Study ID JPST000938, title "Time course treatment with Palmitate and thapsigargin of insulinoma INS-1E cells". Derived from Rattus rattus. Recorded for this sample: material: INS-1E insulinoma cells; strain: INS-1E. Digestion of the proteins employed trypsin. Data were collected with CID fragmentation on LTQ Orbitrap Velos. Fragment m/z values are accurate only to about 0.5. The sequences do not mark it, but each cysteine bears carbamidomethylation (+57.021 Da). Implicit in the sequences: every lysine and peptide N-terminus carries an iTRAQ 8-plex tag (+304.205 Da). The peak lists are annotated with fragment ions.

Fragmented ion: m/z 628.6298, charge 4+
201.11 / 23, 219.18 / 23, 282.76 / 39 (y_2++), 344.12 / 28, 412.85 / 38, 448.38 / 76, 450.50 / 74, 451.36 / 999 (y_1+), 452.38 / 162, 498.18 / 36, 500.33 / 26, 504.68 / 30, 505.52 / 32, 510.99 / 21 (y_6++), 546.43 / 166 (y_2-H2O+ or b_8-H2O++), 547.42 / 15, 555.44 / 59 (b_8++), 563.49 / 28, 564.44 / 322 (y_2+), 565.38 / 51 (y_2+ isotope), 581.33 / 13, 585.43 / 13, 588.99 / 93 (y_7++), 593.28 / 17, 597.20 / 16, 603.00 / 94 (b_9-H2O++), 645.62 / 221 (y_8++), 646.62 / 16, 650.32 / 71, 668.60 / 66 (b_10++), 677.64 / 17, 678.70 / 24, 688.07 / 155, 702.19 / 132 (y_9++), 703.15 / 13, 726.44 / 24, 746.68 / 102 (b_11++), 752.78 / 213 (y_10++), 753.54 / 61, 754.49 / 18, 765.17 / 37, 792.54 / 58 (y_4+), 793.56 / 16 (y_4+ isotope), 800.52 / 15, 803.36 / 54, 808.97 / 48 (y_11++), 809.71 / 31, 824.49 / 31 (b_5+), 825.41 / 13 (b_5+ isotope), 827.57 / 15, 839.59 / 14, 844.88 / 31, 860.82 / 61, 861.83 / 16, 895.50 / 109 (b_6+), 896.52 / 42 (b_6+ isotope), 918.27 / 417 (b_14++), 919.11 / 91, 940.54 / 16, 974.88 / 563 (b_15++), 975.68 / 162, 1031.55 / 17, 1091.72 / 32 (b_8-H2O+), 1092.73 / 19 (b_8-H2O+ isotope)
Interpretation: FATEAAITILRIDDLIK
Confidence: 0.99
Alternative assignments: -
Modified residues: only the fixed ones
Elemental formula: C101[13C]14H195N27[15N]2O32
Mass error: -1.3 ppm
Share of listed intensity explained: 71%
Source protein: T-complex protein 1 subunit alpha (Tcp1, P28480)
Protein positions: 516-532
Measured neutral mass: 2510.490 Da
Residues whose order the peaks leave open: F1-A5, I12-D13